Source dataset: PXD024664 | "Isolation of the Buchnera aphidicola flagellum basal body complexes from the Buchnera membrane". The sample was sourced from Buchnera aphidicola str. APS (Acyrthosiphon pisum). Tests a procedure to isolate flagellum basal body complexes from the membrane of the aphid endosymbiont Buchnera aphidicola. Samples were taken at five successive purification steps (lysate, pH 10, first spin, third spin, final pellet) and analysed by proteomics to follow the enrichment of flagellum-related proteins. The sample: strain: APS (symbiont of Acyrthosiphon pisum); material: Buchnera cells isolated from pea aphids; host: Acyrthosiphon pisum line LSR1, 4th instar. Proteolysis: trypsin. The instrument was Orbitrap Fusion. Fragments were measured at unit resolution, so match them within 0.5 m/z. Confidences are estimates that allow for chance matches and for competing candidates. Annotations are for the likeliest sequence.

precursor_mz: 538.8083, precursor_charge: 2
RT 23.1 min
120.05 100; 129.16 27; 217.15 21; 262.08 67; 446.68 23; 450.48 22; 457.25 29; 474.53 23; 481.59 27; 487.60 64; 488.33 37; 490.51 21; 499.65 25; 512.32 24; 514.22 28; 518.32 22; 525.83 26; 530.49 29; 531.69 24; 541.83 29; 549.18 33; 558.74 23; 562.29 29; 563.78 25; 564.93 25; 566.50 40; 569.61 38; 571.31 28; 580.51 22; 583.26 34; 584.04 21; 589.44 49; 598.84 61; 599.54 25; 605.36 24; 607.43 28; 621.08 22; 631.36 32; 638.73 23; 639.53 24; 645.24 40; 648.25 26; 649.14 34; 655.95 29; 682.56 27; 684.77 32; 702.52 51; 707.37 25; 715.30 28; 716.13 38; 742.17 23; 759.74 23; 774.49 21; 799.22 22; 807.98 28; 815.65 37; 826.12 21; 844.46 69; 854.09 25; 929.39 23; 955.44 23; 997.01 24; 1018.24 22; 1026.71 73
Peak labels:
* 474.53 = y4
* 589.44 = y5
* 702.52 = y6
* 815.65 = y7
* 262.08 = b2
* 488.33 = b4
* 129.16 = y1-H2O
* 774.49 = a7
Putative peptide: FNLLDAQKK - 0.99
Monoisotopic mass: 1075.6026 Da
Precursor mass error: -0.5 ppm
Intensity explained: 15%
Cleavages seen: 4 of 8
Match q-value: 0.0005
Measured neutral mass: 1075.602 Da
Residues whose order the peaks leave open: F1-N2, A6-K9